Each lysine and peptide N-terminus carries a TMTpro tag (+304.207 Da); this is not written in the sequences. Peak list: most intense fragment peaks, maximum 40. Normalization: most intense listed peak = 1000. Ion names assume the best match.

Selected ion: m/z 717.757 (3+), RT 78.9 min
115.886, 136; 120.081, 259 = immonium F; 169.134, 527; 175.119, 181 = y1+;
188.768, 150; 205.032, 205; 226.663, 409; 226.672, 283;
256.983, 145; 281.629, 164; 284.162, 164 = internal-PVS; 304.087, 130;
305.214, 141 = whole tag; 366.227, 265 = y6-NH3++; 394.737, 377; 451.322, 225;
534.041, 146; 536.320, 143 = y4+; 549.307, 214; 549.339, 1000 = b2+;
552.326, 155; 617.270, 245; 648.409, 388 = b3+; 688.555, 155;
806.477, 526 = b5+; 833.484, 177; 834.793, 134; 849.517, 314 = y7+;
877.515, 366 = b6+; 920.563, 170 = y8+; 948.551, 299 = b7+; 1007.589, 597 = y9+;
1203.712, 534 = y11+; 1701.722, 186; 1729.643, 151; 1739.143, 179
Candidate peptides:
* LMVTGAAPVSATVLTFLR: high
Modified residues: only the fixed ones; Molecular formula: C92[13C]7H168N22[15N]2O26S; Calculated mass: 2150.2458 Da; Matched intensity: 54%; Backbone bonds with an ion: 10 of 17; From protein: Long-chain-fatty-acid--CoA ligase 1 (ACSL1, P33121); Organism: Homo sapiens; Neutral mass: 2150.249 Da; Residues the ladder does not order: L1-M2, T4-G5, P8-V9, T12-L14, T15-L17

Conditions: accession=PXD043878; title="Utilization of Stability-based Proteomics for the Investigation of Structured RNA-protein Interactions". Organism(s): Homo sapiens. The sample: strain: LNCaP; material: nuclear lysate. enzyme=trypsin. MS2 spectra: HCD, acquired on Orbitrap Exploris 480.